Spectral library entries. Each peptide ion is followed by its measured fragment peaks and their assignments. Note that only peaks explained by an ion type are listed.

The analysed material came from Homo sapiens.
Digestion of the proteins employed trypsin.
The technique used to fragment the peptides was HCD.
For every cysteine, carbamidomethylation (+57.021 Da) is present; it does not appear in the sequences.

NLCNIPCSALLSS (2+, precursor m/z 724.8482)
133.044:26 (C(cam) immonium),
173.129:11 (internal-LS-CO),
175.072:20 (y_2-H2O),
183.114:6 (internal-LS-H2O),
193.082:48 (y_2),
200.139:41 (a_2),
201.124:24 (internal-LS),
228.134:32 (b_2),
258.091:22 (internal-PC),
275.081:34 (internal-CN),
306.166:13 (y_3),
327.113:9 (internal-PCS-H2O),
345.123:10 (internal-PCS),
385.243:8 (internal-SALL),
388.165:51 (b_3),
416.160:39 (internal-PCSA),
485.181:10 (b_4-NH3),
501.251:34 (internal-LCNI),
502.209:43 (b_4),
529.245:75 (internal-PCSAL),
587.297:20 (a_5),
598.266:27 (b_5-NH3),
615.294:100 (b_5),
642.328:41 (internal-PCSALL),
712.349:11 (b_6),
816.388:11 (y_8-H2O),
834.406:66 (y_8),
941.395:11 (b_8-H2O),
1013.413:10 (b_9-NH3),
1030.443:42 (b_9),
1126.505:11 (b_10-NH3),
1143.540:31 (b_10)
Posterior probability: 99%

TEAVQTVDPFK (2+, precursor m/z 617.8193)
102.056:6 (E immonium),
120.081:8 (F immonium),
129.103:20 (y_1-H2O),
130.087:16 (y_1-NH3),
147.113:54 (y_1),
201.124:10 (internal-TV),
203.103:63 (a_2),
228.134:16 (internal-VQ),
231.098:100 (b_2),
245.129:7 (internal-PF),
302.135:83 (b_3),
391.234:69 (y_3),
506.262:23 (y_4),
605.331:10 (y_5),
706.379:36 (y_6),
816.426:10 (y_7-H2O),
817.409:27 (y_7-NH3),
834.437:38 (y_7),
933.508:33 (y_8),
987.510:8 (y_9-NH3),
1004.542:40 (y_9)
Posterior probability: 99%

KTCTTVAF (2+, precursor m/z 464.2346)
120.081:67 (F immonium),
143.118:2 (internal-VA-CO),
166.087:100 (y_1),
171.113:3 (internal-VA),
173.129:4 (internal-TV-CO),
201.123:6 (internal-TV),
230.150:2 (b_2),
237.123:30 (y_2),
262.087:2 (internal-TC),
287.637:5 (b_5-H2O²⁺),
462.200:2 (internal-CTTV),
473.217:3 (b_4-H2O),
491.230:2 (b_4),
574.266:12 (b_5-H2O),
592.276:15 (b_5),
663.354:6 (a_6),
673.333:11 (b_6-H2O),
691.344:23 (b_6),
734.389:4 (a_7),
744.369:8 (b_7-H2O),
762.380:11 (b_7)
Posterior probability: 98%

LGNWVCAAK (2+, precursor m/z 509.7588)
129.103:76 (y_1-H2O),
147.113:46 (y_1),
159.091:21 (W immonium),
171.113:45 (b_2),
218.150:24 (y_2),
285.156:36 (b_3),
449.218:92 (y_4),
501.247:45 (prec-NH3²⁺),
548.286:85 (y_5),
734.364:66 (y_6),
848.406:43 (y_7),
888.405:22 (y_8-NH3),
905.432:100 (y_8)
Posterior probability: 90%

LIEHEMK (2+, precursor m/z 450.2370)
104.053:8 (M immonium),
110.072:12 (H immonium),
129.103:44 (y_1-H2O),
130.087:21 (y_1-NH3),
147.113:27 (y_1),
199.181:100 (a_2),
227.175:21 (b_2),
278.154:18 (y_2),
328.148:6 (y_5-H2O²⁺),
378.141:11 (internal-EHE-H2O),
380.193:4 (internal-IEH),
389.184:9 (y_3-H2O),
393.694:15 (y_6²⁺),
396.152:28 (internal-EHE),
407.196:14 (y_3),
493.279:4 (b_4),
509.236:8 (internal-IEHE),
527.192:7 (internal-EHEM),
544.255:32 (y_4),
622.320:9 (b_5),
655.288:26 (y_5-H2O),
673.298:84 (y_5),
786.381:39 (y_6)
Posterior probability: 99%